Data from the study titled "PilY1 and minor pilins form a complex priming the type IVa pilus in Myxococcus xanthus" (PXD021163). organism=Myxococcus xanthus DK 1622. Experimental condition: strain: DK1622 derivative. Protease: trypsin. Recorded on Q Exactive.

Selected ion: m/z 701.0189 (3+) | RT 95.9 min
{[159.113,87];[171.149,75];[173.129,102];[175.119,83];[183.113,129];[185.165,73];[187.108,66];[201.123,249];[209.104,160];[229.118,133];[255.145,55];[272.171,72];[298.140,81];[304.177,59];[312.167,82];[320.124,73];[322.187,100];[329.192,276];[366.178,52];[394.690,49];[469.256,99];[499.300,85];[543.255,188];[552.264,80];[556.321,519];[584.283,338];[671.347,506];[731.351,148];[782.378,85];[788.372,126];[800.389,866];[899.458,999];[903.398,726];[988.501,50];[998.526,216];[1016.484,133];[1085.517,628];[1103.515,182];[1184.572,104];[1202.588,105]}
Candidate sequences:
1) HALFDFGDLSVVEDGGLGPR (high, 99%)
Elemental formula: C94H141N25O30; Theoretical neutral mass: 2100.0276 Da; Backbone bonds with an ion: 17 of 19; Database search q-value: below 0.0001; Residues the ladder does not order: H1-A2, G16-L17
Assigned peaks:
y1 175.12
y2 272.17
y3 329.19
y5 499.30
y6 556.32
y7 671.35
y8 800.39
y9 899.46
y10 998.53
b2 209.10
b3 322.19
b4 469.26
b5 584.28
b6 731.35
b6²⁺ 366.18
b7 788.37
b7²⁺ 394.69
b8 903.40
b9 1016.48
b10 1103.52
b10²⁺ 552.26
b11 1202.59
y2-NH3 255.15
y3-NH3 312.17
y8-H2O 782.38
b3-H2O 304.18
b10-H2O²⁺ 543.26
b11-H2O 1184.57
int(SV-CO) 159.11
int(LS-CO) 173.13
int(LS-H2O) 183.11
int(SV) 187.11
int(LS) 201.12
int(DL) 229.12
int(DFG) 320.12